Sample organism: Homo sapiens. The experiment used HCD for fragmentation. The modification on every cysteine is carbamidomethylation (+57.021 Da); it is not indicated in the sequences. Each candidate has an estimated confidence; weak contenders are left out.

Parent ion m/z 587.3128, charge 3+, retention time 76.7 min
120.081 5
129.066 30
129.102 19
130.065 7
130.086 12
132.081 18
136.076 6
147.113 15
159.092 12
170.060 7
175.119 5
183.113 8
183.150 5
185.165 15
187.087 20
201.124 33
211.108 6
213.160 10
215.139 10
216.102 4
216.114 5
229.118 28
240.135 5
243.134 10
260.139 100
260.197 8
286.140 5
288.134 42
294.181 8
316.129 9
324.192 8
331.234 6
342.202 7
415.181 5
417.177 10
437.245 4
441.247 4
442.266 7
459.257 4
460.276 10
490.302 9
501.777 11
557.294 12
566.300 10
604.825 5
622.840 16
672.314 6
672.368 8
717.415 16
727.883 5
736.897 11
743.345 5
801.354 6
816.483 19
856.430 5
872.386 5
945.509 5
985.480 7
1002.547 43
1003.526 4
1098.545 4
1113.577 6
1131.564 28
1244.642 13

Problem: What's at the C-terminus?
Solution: Residue: lysine (K).

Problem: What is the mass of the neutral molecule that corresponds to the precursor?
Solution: 1758.917 Da, where the mass equals 3 times (m/z − 1.00728).

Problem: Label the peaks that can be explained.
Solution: 147.113 is y(1) | 260.197 is y(2) | 331.234 is y(3) | 460.276 is y(4) | 717.415 is y(6) | 816.483 is y(7) | 1002.547 is y(9) | 501.777 is y(9)^2 | 566.300 is y(10)^2 | 622.840 is y(11)^2 | 672.368 is y(12)^2 | 736.897 is y(13)^2 | 288.134 is b(2) | 417.177 is b(3) | 129.102 is y(1)-H2O | 130.086 is y(1)-NH3 | 442.266 is y(4)-H2O | 1113.577 is y(10)-H2O | 557.294 is y(10)-H2O^2 | 260.139 is a(2) | 185.165 is VL-CO internal | 201.124 is EV-CO internal | 211.108 is EV-H2O internal | 213.160 is VL internal | 215.139 is LE-CO internal | 229.118 is EV internal | 243.134 is LE internal | 286.140 is GEV internal | 316.129 is WE internal | 324.192 is EVL-H2O internal | 342.202 is EVL internal | 415.181 is EGEV internal | 159.092 is immonium W

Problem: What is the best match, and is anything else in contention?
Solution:
- TWEVLEGEVEKEALK | 0.99

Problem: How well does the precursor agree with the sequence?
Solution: +7.1 ppm, based on a calculated m/z of 587.3086.

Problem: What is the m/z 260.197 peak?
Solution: The peak at m/z 260.197 is the ion y(2), which here means the last 2 residues (LK), charge 1+.

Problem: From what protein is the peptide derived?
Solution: Lupus La protein (SSB, P05455), residues 302 to 316.

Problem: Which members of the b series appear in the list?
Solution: b2 and b3.